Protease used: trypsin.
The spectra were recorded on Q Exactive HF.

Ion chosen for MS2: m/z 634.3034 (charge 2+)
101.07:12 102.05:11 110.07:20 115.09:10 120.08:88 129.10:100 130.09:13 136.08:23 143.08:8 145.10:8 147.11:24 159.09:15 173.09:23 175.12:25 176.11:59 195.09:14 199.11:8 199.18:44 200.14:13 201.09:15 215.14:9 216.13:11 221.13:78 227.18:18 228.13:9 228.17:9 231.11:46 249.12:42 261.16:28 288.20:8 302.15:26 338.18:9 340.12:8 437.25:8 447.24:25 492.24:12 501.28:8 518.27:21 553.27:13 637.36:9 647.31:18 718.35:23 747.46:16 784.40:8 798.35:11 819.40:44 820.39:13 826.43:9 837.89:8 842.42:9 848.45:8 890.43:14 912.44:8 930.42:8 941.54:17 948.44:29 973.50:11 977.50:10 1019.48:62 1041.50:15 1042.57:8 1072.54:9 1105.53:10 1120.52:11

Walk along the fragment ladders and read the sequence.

The 2+ precursor at m/z 634.3034 corresponds to a neutral mass of 1266.592 Da.

The y series goes from the C-terminus, and its starting value is water plus a proton (19.018):
y1 147.11: +128.09 = K
y2 261.16: +114.05 = N
y3 447.24: +186.08 = W
y4 518.27: +71.03 = A
y5 647.31: +129.04 = E
y6 718.35: +71.04 = A
y7 819.40: +101.05 = T
y8 948.44: +129.04 = E
y9 1019.48: +71.04 = A
y10 1120.52: +101.04 = T
Last y ion to whole peptide (MH+): 147.08 = F

Spectrum assigned to FTAETAEAWNK (calc. 1266.588 Da).

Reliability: near certain
Assigned peaks: 129.10: y(1)-H2O | 120.08: F immonium | 221.13: a(2) | 1019.48: y(9) | 231.11: b(2)-H2O | 819.40: y(7) | 249.12: b(2) | 948.44: y(8) | 261.16: y(2) | 302.15: b(3)-H2O | 447.24: y(3) | 147.11: y(1) | 718.35: y(6) | 173.09: int. TA | 518.27: y(4) | 647.31: y(5) | 201.09: int. AE | 159.09: W immonium | 130.09: y(1)-NH3 | 1120.52: y(10) | 102.05: E immonium | 145.10: int. TA-CO | 930.42: y(8)-H2O